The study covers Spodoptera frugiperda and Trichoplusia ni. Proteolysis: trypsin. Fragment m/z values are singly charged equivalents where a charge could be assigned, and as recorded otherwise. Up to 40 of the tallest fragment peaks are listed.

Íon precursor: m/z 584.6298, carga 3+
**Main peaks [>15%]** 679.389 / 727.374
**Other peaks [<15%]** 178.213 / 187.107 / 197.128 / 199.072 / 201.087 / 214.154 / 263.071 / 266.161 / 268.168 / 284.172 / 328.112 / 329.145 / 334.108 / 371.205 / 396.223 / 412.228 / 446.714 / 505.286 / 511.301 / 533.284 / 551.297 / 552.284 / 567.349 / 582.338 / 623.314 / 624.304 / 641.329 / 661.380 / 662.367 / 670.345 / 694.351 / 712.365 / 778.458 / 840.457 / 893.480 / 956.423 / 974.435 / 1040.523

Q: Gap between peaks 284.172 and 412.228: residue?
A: That is a gap of 128.056, so it matches glutamine (Q) (residue mass 128.059).

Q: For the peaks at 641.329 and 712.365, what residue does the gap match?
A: Subtraction gives 71.036, which matches the residue mass of alanine (A) (71.037).

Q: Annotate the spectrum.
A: {"197.128": "internal VP", "201.087": "internal AE", "214.154": "a2", "263.071": "internal M(+15.99)D", "266.161": "y2-H2O", "268.168": "internal VPA", "284.172": "y2", "329.145": "internal AEQ", "334.108": "internal AM(+15.99)D", "396.223": "internal PAVQ", "412.228": "y3", "511.301": "y4", "533.284": "internal PAVQH", "552.284": "b5-H2O", "582.338": "y5", "623.314": "b6-H2O", "624.304": "b6-NH3", "641.329": "b6", "662.367": "y6-NH3", "679.389": "y6", "694.351": "b7-H2O", "712.365": "b7", "778.458": "y7", "893.480": "y8", "956.423": "b9-H2O", "974.435": "b9", "1040.523": "y9"}

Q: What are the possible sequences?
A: QLAEQAAM(+15.99)DVPAVQHK - 0.99

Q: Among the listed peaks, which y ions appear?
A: y2, y3, y4, y5, y6, y7, y8 and y9.

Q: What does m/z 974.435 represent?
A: m/z 974.435 corresponds to b9, i.e. the first 9 residues (QLAEQAAMD), charge 1+.